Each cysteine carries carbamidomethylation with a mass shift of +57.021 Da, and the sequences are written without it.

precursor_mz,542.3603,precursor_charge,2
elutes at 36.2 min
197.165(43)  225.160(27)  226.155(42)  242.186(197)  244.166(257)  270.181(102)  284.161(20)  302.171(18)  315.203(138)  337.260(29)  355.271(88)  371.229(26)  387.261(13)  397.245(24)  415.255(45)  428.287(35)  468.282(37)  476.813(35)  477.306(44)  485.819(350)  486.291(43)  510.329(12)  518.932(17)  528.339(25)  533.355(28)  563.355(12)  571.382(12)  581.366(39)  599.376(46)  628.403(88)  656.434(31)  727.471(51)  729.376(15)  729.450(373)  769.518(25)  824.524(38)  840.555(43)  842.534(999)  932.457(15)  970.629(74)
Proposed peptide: IKLTSLIAPK, probability 99%
Modified residues: none | Theoretical neutral mass: 1082.7063 Da | Error: -0.3 ppm | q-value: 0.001 | Protein: Lon protease homolog, mitochondrial (PIM1, G0S8D7) | Position in protein: 278-287 | Taxon: Chaetomium thermophilum | Precursor neutral mass: 1082.706 Da | Order taken from the database: S5-L6, P9-K10
Peaks accounted for: 244.166 is y2 | 315.203 is y3 | 428.287 is y4 | 628.403 is y6 | 729.450 is y7 | 842.534 is y8 | 970.629 is y9 | 485.819 is y9^2+ | 242.186 is b2 | 355.271 is b3 | 656.434 is b6 | 769.518 is b7 | 840.555 is b8 | 226.155 is y2-18 | 824.524 is y8-18 | 476.813 is y9-18^2+ | 477.306 is y9-17^2+ | 225.160 is b2-17 | 337.260 is b3-18 | 533.355 is precursor-18^2+ | 284.161 is LTS-18 internal | 302.171 is LTS internal | 415.255 is LTSL internal

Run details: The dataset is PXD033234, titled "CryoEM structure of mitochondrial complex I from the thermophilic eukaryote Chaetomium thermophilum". Sample species: Thermochaetoides thermophila. Conditions of this sample: material: purified mitochondrial complex I. The peptides come from proteins digested with trypsin. The instrument in this experiment was Orbitrap Fusion Lumos; ions were fragmented by HCD.